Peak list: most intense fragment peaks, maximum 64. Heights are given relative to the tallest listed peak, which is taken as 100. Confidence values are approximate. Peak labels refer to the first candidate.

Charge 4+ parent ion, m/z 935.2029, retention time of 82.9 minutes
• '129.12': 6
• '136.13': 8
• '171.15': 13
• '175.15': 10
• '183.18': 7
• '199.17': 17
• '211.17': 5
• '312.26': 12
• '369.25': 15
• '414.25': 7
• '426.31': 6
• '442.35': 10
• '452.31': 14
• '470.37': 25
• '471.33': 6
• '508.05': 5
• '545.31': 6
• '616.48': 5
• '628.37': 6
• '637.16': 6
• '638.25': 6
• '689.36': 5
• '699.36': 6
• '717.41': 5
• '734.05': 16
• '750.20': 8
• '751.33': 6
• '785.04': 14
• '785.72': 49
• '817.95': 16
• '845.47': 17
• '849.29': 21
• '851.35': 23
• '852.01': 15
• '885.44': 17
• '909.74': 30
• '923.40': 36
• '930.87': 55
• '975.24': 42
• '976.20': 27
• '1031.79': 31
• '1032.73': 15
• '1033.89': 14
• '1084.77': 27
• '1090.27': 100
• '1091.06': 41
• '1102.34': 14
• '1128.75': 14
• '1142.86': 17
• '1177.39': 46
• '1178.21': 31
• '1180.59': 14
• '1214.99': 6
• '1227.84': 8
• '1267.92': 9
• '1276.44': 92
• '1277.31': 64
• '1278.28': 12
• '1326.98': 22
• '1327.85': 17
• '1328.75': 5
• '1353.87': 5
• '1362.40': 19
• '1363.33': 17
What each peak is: a2 171.15; y1 175.15; b2 199.17; b3 312.26; b4 369.25; a5 or b9++ 442.35; b5-H2O or y6++ 452.31; b5 470.37; b5 isotope 471.33; y4-H2O 628.37; y9++ 637.16; b7 638.25; y17+++ 734.05; y11++ 750.20; y21+++ 851.35; y14++ 909.74; precursor-H2O++++ 930.87; y15++ 975.24; y16++ or y7 1031.79; y28+++ 1090.27; y18++ 1128.75; y30+++ 1142.86; y19++ 1177.39; y31+++ 1180.59; y20++ 1227.84; y21++ 1276.44; y22++ 1326.98; y23++ 1362.40
ID: TPIGTPAMNMATPTPGHIMSMTPEQLQAWRWER via the M+1 peak
ID confidence: leaning, 65%
Close rivals: TPIGTPAMNMATPTPGHIMSMTPEQLQ(+0.98)AWRWER - doubtful, 20%
Taxon: Mus musculus

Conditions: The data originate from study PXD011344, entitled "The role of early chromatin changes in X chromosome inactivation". The sample was prepared from Mus musculus. Nuclear extracts, anti-FLAG M2 magnetic bead IP, on-bead trypsin/LysC digestion, C18 StageTip desalting; nano-LC on 50 cm C18 column, 100 min gradient, Orbitrap Fusion with HCD fragmentation and ion trap MS2; label-free quantification. Sample details: strain: TX1072 female embryonic stem cell line or derived clone; material: embryonic stem cell nuclear extract; extract: anti-FLAG immunoprecipitation, on-bead digest. Digestion protease: trypsin. Fragmentation by HCD; spectra measured on Orbitrap Fusion. Expect fragment mass errors of up to 0.5 m/z.